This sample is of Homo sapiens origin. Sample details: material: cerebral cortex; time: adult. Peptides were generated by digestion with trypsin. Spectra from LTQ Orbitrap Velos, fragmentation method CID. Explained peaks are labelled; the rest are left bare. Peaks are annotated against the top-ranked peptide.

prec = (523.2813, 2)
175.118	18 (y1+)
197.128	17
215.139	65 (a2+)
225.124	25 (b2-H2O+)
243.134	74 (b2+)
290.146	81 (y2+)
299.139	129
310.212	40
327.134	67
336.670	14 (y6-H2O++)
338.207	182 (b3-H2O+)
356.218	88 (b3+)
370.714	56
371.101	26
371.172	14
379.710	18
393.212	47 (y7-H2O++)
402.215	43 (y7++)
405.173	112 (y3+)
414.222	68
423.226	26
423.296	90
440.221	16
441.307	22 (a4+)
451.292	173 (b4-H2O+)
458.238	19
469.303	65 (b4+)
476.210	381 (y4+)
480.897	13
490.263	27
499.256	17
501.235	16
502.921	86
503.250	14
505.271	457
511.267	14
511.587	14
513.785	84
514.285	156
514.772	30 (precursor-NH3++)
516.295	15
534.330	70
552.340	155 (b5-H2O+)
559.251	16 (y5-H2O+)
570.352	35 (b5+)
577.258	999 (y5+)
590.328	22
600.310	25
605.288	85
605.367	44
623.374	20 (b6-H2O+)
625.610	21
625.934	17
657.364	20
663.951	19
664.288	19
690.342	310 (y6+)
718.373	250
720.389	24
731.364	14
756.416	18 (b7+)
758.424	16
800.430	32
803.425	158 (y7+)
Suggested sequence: Q(+0.98)LLLTADDR
P(correct): 0.99
Runners-up: none in contention
Error: +2.8 ppm
Matched intensity: 59%
Bonds covered: 7 of 8
Source protein: Fructose-bisphosphate aldolase A (ALDOA, P04075)
Protein positions: 61-69
Species: Homo sapiens
Observed mass: 1044.548 Da